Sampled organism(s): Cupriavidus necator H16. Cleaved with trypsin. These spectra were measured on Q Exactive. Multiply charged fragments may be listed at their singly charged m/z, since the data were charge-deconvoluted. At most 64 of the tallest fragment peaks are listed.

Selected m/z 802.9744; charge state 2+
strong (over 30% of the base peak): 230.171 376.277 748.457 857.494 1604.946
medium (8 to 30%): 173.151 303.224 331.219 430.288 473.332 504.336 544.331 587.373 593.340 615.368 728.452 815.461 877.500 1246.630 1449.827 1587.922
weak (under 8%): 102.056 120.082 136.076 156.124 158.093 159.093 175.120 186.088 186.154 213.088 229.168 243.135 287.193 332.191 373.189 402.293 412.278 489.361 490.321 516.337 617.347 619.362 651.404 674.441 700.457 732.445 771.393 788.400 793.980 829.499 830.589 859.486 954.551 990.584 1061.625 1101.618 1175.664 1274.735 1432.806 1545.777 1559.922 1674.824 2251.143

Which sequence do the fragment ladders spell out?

A neutral mass of 1603.934 Da follows from the precursor at m/z 802.9744 with charge 2+.

y ions in order from the C-terminus, measured from water plus a proton (19.018):
y1 376.277: +357.259 = K(+229.16)
y2 504.336: +128.059 = Q
y3 651.404: +147.068 = F
y4 748.457: +97.053 = P
y5 877.500: +129.043 = E
y6 990.584: +113.084 = L/I
y7 1061.625: +71.041 = A
y8 1175.664: +114.039 = N
y9 1274.735: +99.071 = V
Going from the last y ion to the whole peptide (MH+): 330.21 = T with the terminal +229.16

From a start of one proton (1.007), the b ions read from the N-terminal end:
b1 331.219: +330.212 = T with the terminal +229.16
b2 430.288: +99.069 = V
b3 544.331: +114.043 = N
b4 615.368: +71.037 = A
b5 728.452: +113.084 = L/I
b6 857.494: +129.042 = E
b7 954.551: +97.057 = P
b8 1101.618: +147.067 = F
Last b ion to whole peptide (MH+, less water): 485.31 = possibly K(+229.16) + Q

The match is the peptide [TMT6plex]-TVNALEPFQK[TMT6plex]. Its calculated mass is 1603.934 Da. The masses do not tell L from I, so that choice is not read from the ladders.

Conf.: near certain, 99%
Ion assignments: precursor at 1604.946, tag ion at 230.171, y4 at 748.457, b6 at 857.494, y1 at 376.277, b4 at 615.368, b1 at 331.219, b5 at 728.452, b3 at 544.331, b2 at 430.288, y2 at 504.336, y5 at 877.500, a1 at 303.224, a4 at 587.373, y6 at 990.584, y8 at 1175.664, a2 at 402.293, a6 at 829.499, y7 at 1061.625, y3 at 651.404, a5 at 700.457, y5-H2O at 859.486, y9 at 1274.735, int. PFQ at 373.189, Imm-F at 120.082, b8 at 1101.618, Imm-E at 102.056, int. NA at 186.088, int. LE at 243.135, a3 at 516.337, b2-H2O at 412.278, b7 at 954.551, int. NA-CO at 158.093